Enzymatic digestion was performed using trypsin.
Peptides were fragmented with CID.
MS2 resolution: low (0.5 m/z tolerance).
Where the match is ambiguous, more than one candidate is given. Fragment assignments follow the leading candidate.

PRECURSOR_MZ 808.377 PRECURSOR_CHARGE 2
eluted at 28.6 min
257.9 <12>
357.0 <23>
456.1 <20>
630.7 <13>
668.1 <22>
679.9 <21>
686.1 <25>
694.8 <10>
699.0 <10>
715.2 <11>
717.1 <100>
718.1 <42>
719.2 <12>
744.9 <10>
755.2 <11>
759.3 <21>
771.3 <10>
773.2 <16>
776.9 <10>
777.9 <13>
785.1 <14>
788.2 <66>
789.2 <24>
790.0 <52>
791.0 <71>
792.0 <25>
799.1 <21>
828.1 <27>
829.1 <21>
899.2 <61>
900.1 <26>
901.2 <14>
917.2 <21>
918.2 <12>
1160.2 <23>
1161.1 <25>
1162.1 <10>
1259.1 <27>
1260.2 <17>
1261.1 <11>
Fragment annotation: 717.1 y7, 788.2 y8, 899.2 b9, 718.1 y7 M+1, 828.1 b8, 789.2 y8 M+1, 1160.2 y11, 357.0 b4, 917.2 y9, 799.1 p-18(2+), 456.1 b5, 257.9 b3 or y2-18, 918.2 y9 M+1, 715.2 y14(2+), 699.0 b7
Peptide candidates:
1) DAAVVDQEAPEASGEK [0.90]
Modified residues: none; Chemical formula: C66H106N18O29; Monoisotopic mass: 1614.7373 Da; Matched intensity: 48%; Measured neutral mass: 1614.739 Da; Termini: one end was not made by the enzyme; Order not fixed by the main ion series: D1-A2, A3-V4, D6-Q7, P10-K16